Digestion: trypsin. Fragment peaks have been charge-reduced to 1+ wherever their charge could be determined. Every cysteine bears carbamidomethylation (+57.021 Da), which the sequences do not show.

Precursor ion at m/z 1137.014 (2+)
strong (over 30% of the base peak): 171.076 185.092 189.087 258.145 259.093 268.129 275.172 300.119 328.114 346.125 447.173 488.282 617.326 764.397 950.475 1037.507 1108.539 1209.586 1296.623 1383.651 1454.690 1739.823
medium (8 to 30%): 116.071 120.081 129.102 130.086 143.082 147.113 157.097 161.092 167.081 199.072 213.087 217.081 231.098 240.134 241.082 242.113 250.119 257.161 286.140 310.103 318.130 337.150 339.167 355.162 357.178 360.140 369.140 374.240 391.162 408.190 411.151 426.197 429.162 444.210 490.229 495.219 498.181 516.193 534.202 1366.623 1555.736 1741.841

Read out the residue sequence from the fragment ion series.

Precursor: m/z 1137.014; charge: 2+; neutral mass: 2272.013 Da.

Beginning at water plus a proton (19.018), read the y ions from the C-terminus:
y1 147.113: +128.095 = K
y2 275.172: +128.059 = Q
y3 374.240: +99.068 = V
y4 488.282: +114.042 = N
y5 617.326: +129.044 = E
y6 764.397: +147.071 = F
y7 950.475: +186.078 = W
y8 1037.507: +87.032 = S
y9 1108.539: +71.032 = A
y10 1209.586: +101.047 = T
y11 1296.623: +87.037 = S
y12 1383.651: +87.028 = S
y13 1454.690: +71.039 = A
y14 1555.736: +101.046 = T
y16 1739.823: +184.087 = a gap that could be P + S
From the last y ion up to MH+: 533.20 = residues left unassigned

Starting from a proton (1.007), the b series reads from the N-terminus:
b2 189.087: +188.080 = a gap that could be G + M, or S + T
b3 318.130: +129.043 = E
b4 447.173: +129.043 = E
b5 534.202: +87.029 = S

Sequence with mass gaps: <188.080>EES<184.087>TASSTASWFENVQK.

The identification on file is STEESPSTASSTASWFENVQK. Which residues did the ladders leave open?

188.080 Da is ST, whose residues add up to 188.080.
184.087 Da is PS, whose residues add up to 184.085.
The peptide's calculated mass is 2272.013 Da.

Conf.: 0.99
Explained peaks: 147.11 = y1, 275.17 = y2, 374.24 = y3, 488.28 = y4, 617.33 = y5, 764.40 = y6, 950.48 = y7, 1037.51 = y8, 1108.54 = y9, 1209.59 = y10, 1296.62 = y11, 1383.65 = y12, 1454.69 = y13, 1555.74 = y14, 1739.82 = y16, 189.09 = b2, 318.13 = b3, 447.17 = b4, 534.20 = b5, 129.10 = y1-H2O, 130.09 = y1-NH3, 257.16 = y2-H2O, 258.15 = y2-NH3, 1366.62 = y12-NH3, 171.08 = b2-H2O, 300.12 = b3-H2O, 429.16 = b4-H2O, 516.19 = b5-H2O, 161.09 = a2, 157.10 = internal-SP-CO, 167.08 = internal-SP-H2O, 185.09 = internal-SP, 199.07 = internal-ES-H2O, 213.09 = internal-TE-H2O, 217.08 = internal-ES, 231.10 = internal-TE, 241.08 = internal-EE-H2O, 259.09 = internal-EE, 268.13 = internal-PST-H2O, 286.14 = internal-PST, 328.11 = internal-EES-H2O, 346.13 = internal-EES, 357.18 = internal-PSTA, 360.14 = internal-TEE, 391.16 = internal-FEN, 444.21 = internal-PSTAS, 490.23 = internal-FENV, 120.08 = imm(F)